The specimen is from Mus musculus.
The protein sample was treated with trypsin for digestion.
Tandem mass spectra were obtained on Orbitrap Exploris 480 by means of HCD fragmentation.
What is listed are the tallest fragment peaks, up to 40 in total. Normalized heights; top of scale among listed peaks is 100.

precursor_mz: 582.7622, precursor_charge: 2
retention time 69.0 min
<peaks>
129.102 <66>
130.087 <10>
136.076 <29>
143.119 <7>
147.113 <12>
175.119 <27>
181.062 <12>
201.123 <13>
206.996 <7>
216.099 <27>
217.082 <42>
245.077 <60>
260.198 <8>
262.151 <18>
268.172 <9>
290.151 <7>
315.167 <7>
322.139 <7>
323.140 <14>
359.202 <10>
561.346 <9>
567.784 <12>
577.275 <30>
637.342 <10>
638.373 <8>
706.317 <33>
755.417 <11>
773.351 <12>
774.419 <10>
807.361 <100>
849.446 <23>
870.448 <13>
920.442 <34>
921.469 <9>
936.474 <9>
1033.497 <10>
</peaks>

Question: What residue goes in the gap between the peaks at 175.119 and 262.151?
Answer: Subtraction gives 87.032, which matches the residue mass of serine (S) (87.032).

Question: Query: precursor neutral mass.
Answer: 1163.510 Da [(m/z − 1.00728) × 2].

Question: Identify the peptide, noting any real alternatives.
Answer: DEITEWESR
Reliability: 99%

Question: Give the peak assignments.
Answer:
- y1, 175.119
- a2, 217.082
- b2, 245.077
- y2, 262.151
- y4, 577.275
- y5, 706.317
- y6, 807.361
- y7, 920.442